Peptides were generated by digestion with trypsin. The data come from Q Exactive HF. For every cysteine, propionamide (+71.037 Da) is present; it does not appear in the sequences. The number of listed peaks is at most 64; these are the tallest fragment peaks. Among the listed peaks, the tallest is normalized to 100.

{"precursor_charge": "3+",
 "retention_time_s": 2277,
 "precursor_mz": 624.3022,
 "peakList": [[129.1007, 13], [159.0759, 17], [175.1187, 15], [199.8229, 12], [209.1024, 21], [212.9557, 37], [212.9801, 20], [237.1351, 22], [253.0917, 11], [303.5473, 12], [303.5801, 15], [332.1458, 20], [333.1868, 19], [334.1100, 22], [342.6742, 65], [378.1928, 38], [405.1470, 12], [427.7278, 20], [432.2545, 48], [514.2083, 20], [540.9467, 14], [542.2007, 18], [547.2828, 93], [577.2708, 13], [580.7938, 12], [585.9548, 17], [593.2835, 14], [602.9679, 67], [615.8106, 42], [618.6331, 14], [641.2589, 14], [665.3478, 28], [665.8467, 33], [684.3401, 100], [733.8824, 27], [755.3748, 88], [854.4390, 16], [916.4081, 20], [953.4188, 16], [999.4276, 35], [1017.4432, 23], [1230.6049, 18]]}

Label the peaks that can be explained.
* 175.1187 = y1
* 333.1868 = y3
* 432.2545 = y4
* 547.2828 = y5
* 684.3401 = y6
* 342.6742 = y6++
* 755.3748 = y7
* 378.1928 = y7++
* 854.4390 = y8
* 427.7278 = y8++
* 1230.6049 = y12
* 615.8106 = y12++
* 665.3478 = y13++
* 733.8824 = y14++
* 585.9548 = y17+++
* 334.1100 = b3
* 405.1470 = b4
* 542.2007 = b5
* 641.2589 = b6
* 916.4081 = b9
* 1017.4432 = b10
* 577.2708 = b6-CH4SO
* 999.4276 = b10-H2O
* 159.0759 = a2
* 514.2083 = a5
* 602.9679 = precursor-CH4SO+++
* 618.6331 = precursor-NH3+++
* 209.1024 = internal AH
* 237.1351 = internal HV
* 253.0917 = internal HD
* 665.8467 = y13++ isotope

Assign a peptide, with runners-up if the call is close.
DAM[Oxidation]AHVAGFTVAHDVSAR
Assignment confidence: 99%
Could also be: -